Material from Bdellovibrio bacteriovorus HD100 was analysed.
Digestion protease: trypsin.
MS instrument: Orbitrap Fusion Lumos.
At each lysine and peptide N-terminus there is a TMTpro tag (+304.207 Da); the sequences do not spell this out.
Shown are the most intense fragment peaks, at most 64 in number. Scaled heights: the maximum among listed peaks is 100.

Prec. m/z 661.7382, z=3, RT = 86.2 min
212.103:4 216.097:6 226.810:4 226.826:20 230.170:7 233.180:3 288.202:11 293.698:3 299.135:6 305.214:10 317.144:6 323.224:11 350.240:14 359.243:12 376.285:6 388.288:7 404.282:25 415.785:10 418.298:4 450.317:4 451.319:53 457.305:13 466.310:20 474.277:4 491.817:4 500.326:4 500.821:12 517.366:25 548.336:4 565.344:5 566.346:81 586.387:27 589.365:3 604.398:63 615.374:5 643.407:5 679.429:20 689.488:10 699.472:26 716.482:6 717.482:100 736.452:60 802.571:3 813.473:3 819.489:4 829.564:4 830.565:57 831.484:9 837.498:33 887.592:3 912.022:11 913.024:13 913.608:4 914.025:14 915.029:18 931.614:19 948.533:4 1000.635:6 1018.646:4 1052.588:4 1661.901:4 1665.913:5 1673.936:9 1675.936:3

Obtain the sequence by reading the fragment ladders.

Given a precursor m/z of 661.7382 and a charge of 3+, the neutral mass equals 1982.193 Da.

y ladder, starting at 19.018 for water plus a proton, read from the C-terminus:
y1 451.319: +432.301 = K(+304.21)
y2 566.346: +115.027 = D
y3 679.429: +113.083 = L/I
y4 736.452: +57.023 = G
y5 837.498: +101.046 = T
y7 1052.588: +215.090 = a gap (could be N + T, or Q + S, in either order)
What is left from the last y ion to MH+: 930.61 = a gap (residues unknown)

b series (read from the N-terminus; start 1.007, a proton):
b1 404.282: +403.275 = V with the terminal +304.21
b2 517.366: +113.084 = L/I
b3 604.398: +87.032 = S
b4 717.482: +113.084 = L/I
b5 830.565: +113.083 = L/I
b6 931.614: +101.049 = T
b7 1018.646: +87.032 = S

The complement of y 837.498 lies 128.06 from b 1018.646: Q

The match is the peptide VISILTSQTGLDK. Its calculated mass is 1982.191 Da. Note that the steps do not separate L from I.

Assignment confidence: 99%
Annotation: b4 (717.482), y2 (566.346), b3 (604.398), y4 (736.452), b5 (830.565), y1 (451.319), y5 (837.498), b3-H2O (586.387), b4-H2O (699.472), b2 (517.366), b1 (404.282), y3 (679.429), b6 (931.614), whole tag (305.214), a4 (689.488), b7-H2O (1000.635), internal-SQ (216.097), internal-TSQ (317.144), internal-TSQ-H2O (299.135), a1 (376.285), b6-H2O (913.608), y6-H2O²⁺ (474.277), y6-NH3 (948.533), b7 (1018.646), y7 (1052.588), y2-H2O (548.336), y5-H2O (819.489), a5 (802.571)